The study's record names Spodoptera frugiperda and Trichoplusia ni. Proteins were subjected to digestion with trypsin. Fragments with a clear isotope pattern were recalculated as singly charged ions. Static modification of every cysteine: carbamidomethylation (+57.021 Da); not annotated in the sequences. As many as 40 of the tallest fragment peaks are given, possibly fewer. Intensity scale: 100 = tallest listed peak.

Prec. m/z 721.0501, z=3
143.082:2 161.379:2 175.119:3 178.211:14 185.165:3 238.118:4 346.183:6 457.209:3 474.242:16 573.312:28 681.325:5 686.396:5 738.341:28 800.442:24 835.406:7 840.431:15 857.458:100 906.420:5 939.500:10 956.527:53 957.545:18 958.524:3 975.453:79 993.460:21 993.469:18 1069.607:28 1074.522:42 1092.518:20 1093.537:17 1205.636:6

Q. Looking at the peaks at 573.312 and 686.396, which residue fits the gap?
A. The step is 113.084; leucine or isoleucine (L/I) has residue mass 113.084 and matches it.

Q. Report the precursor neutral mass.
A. 2160.128 Da, where the mass equals 3 times (m/z − 1.00728).

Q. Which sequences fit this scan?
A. EIHSDVGPASVIVGNLVQGNR
Probability correct: 0.99
Close rivals: -

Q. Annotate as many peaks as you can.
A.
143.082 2 ?
161.379 2 ?
175.119 3 y1
178.211 14 ?
185.165 3 ?
238.118 4 ?
346.183 6 y3
457.209 3 y4-NH3
474.242 16 y4
573.312 28 y5
681.325 5 b6
686.396 5 y6
738.341 28 b7
800.442 24 y7
835.406 7 b8
840.431 15 y8-NH3
857.458 100 y8
906.420 5 b9
939.500 10 y9-NH3
956.527 53 y9
957.545 18 ?
958.524 3 ?
975.453 79 b10-H2O
993.460 21 b10
993.469 18 ?
1069.607 28 y10
1074.522 42 b11-H2O
1092.518 20 b11
1093.537 17 ?
1205.636 6 b12

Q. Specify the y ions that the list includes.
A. y1, y3, y4, y5, y6, y7, y8, y9 and y10.

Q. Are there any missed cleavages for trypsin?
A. No, none.

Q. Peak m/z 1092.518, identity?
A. mz=1092.518; ion=b11; description=the first 11 residues (EIHSDVGPASV), charge 1+

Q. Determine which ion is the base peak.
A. Identity of m/z 857.458: y8 - the last 8 residues (GNLVQGNR), charge 1+.